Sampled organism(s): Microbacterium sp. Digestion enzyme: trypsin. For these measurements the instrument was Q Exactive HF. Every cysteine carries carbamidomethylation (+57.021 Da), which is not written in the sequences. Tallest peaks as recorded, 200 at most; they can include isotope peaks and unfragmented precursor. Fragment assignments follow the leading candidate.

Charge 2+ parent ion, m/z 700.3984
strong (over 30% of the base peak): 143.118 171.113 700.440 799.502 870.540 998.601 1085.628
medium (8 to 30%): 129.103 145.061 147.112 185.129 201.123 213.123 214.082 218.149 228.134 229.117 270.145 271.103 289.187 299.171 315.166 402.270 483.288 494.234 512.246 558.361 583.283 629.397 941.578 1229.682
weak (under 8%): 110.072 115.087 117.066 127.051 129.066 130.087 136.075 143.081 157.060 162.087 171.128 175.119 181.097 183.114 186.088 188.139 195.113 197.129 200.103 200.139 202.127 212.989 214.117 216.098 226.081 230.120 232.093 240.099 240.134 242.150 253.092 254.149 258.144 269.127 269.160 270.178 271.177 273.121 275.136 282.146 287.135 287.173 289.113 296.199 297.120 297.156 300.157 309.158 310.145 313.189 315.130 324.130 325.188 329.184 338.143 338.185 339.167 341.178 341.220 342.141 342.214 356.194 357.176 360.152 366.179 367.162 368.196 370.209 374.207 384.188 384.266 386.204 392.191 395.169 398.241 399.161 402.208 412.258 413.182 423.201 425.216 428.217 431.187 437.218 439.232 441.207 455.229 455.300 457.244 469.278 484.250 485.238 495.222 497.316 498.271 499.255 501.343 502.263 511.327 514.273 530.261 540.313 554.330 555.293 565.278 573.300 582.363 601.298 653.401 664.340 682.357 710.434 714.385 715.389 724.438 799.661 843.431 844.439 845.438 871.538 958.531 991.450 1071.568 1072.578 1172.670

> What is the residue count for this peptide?
Peptide length = 17 residues.

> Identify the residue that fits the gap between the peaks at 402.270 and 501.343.
The step is 99.073; valine (V) has residue mass 99.068 and matches it.

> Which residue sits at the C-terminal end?
It is lysine (K).

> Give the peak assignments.
internal-AA-CO 115.09
internal-GS-CO 117.07
internal-GS-H2O 127.05
internal-GA 129.07
y1-H2O 129.10
y1-NH3 130.09
internal-AA 143.08
a2 143.12
internal-GS 145.06
y1 147.11
b2 171.11
internal-LA 185.13
internal-GAA 200.10
a3 200.14
y2-NH3 201.12
y2-NH3 M+1 202.13
internal-GSS-H2O 214.08
internal-SGA 216.10
y2 218.15
b3 228.13
internal-GSS 232.09
internal-LGS-H2O 240.13
internal-AAV 242.15
internal-LGS 258.14
internal-GVL 270.18
y3-H2O 271.18
internal-SGAA 287.14
a4 287.17
internal-GSSG 289.11
y3 289.19
b4-H2O 297.16
internal-GAAV 299.17
internal-AAVA 313.19
b4 315.17
internal-AGVL 341.22
b5-H2O 384.19
y4 402.27
b6-H2O 441.21
y5 501.34
a7 502.26
b7-H2O 512.25
b7 530.26
y6 558.36
a8 573.30
b8-H2O 583.28
b8 601.30
y7 629.40
b9-H2O 682.36
y9 799.50
y10 870.54
y10 M+1 871.54
y11 941.58
y12 998.60
y13 1085.63
y14 1172.67
y15 1229.68

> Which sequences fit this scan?
GLGSSGAAVAAGVLAAK, 99%

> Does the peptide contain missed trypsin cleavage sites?
Zero missed sites.

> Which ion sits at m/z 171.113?
The ion observed at m/z 171.113 is b2. It represents the first 2 residues (GL), charge 1+.

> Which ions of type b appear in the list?
b2, b3, b4, b7 and b8.

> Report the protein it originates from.
Homoserine kinase (thrB, A0AAJ5V917, Microbacterium maritypicum), residues 107 to 123.